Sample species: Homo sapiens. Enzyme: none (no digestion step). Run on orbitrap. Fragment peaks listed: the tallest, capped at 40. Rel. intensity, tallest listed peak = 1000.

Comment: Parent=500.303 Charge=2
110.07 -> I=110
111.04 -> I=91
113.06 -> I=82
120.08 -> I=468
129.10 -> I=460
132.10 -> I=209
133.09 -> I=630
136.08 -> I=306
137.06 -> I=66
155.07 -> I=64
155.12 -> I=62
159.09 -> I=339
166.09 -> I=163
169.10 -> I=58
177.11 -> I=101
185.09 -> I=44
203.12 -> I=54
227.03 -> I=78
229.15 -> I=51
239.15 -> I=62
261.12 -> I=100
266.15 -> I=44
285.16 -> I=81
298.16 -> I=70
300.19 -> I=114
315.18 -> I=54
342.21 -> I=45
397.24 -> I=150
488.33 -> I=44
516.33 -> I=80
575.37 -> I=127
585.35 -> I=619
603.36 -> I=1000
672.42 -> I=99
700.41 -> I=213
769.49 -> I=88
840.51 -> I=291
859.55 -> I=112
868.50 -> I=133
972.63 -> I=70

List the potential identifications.
VRFLSPPAL
Confidence in the match: 99%

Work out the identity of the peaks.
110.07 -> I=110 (n/a)
111.04 -> I=91 (n/a)
113.06 -> I=82 (n/a)
120.08 -> I=468 (immonium F)
129.10 -> I=460 (n/a)
132.10 -> I=209 (y1+)
133.09 -> I=630 (n/a)
136.08 -> I=306 (n/a)
137.06 -> I=66 (n/a)
155.07 -> I=64 (n/a)
155.12 -> I=62 (n/a)
159.09 -> I=339 (n/a)
166.09 -> I=163 (n/a)
169.10 -> I=58 (int(PA))
177.11 -> I=101 (n/a)
185.09 -> I=44 (int(SP))
203.12 -> I=54 (n/a)
227.03 -> I=78 (n/a)
229.15 -> I=51 (n/a)
239.15 -> I=62 (b2-NH3+)
261.12 -> I=100 (n/a)
266.15 -> I=44 (int(PPA))
285.16 -> I=81 (n/a)
298.16 -> I=70 (n/a)
300.19 -> I=114 (y3+)
315.18 -> I=54 (n/a)
342.21 -> I=45 (n/a)
397.24 -> I=150 (y4+)
488.33 -> I=44 (a4+)
516.33 -> I=80 (b4+)
575.37 -> I=127 (a5+)
585.35 -> I=619 (b5-H2O+)
603.36 -> I=1000 (b5+)
672.42 -> I=99 (a6+)
700.41 -> I=213 (b6+)
769.49 -> I=88 (n/a)
840.51 -> I=291 (a8+)
859.55 -> I=112 (n/a)
868.50 -> I=133 (b8+)
972.63 -> I=70 (n/a)

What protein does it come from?
Myb-binding protein 1A (MYBBP1A, Q9BQG0), residues 395 to 403.

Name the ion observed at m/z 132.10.
m/z: 132.10 | Ion: y1+ | Description: the last residue (L), charge 1+

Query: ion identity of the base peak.
Ion: b5+. m/z: 603.36. Corresponds to the first 5 residues (VRFLS), charge 1+.

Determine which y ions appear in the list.
y1, y3 and y4.